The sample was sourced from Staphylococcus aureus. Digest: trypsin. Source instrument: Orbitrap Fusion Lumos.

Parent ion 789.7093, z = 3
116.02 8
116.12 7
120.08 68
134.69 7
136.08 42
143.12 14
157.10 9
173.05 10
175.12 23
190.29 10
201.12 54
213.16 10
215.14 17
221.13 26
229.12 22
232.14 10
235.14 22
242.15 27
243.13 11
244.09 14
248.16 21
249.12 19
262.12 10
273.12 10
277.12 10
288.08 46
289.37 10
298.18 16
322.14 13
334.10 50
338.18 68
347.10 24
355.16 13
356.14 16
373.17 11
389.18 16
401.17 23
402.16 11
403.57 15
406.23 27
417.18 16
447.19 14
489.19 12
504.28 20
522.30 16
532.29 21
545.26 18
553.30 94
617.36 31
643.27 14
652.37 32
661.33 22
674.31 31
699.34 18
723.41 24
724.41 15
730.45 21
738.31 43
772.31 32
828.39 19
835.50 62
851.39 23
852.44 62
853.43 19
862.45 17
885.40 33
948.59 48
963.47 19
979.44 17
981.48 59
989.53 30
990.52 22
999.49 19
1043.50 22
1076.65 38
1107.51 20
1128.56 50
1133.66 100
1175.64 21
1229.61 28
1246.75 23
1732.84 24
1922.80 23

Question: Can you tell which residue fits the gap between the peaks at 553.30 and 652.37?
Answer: Here the gap is 99.07, a match for valine (V) with its residue mass of 99.07.

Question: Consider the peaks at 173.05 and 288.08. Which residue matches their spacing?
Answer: A residue mass of 115.03, that of aspartate (D), matches the observed gap of 115.03.

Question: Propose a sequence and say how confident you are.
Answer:
1. GDDLQYTMTLTFEEAVFGTTK - 99%

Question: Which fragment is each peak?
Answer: imm F at 120.08; imm Y at 136.08; b2 at 173.05; y2 at 248.16; b3 at 288.08; a4 at 373.17; b4 at 401.17; y4 at 406.23; y5 at 553.30; y6 at 652.37; y8 at 852.44; y9-H2O at 963.47; y9 at 981.48; y10 at 1128.56; y11 at 1229.61
Apparently also in the isolation window: SANEIGLDLNYSVEELIELSR [z=3] - y1 at 175.12; b3 at 273.12; b4 at 402.16; y4 at 504.28; y6 at 730.45